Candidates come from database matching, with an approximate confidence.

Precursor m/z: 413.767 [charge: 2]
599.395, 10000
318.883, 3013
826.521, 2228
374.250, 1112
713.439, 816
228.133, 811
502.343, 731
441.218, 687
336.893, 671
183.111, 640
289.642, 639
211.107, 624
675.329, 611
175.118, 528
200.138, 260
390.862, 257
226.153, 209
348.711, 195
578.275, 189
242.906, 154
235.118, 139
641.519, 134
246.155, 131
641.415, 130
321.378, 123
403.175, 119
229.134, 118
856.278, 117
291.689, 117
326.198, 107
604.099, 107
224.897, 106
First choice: LNPKKAR, 99%
Modified residues: none | Formula: C36H67N13O9 | Bonds covered: 6 of 6 | Order not fixed by the main ion series: none
Interpreted peaks: y5 at 599.395; parent at 826.521; y3 at 374.250; y6 at 713.439; b2 at 228.133; y4 at 502.343; b2-17 at 211.107; y1 at 175.118; a2 at 200.138; internal PK at 226.153; y6-17^2 at 348.711; y2 at 246.155; y5-17^2 at 291.689

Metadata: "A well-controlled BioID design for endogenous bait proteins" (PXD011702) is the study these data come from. The sample derives from Homo sapiens. Experimental condition: strain: HCT116; material: cells; treatment: doxorubicin and biotin; dose: doxorubicin 1 µM; biotin 50 µM; time: 24 h; medium: McCoy's 5A with dialyzed FBS; extract: streptavidin enrichment of biotinylated proteins. The digest was prepared with trypsin. Measurements were performed with Q Exactive as the instrument. Multiply charged fragments may be listed at their singly charged m/z, since the data were charge-deconvoluted.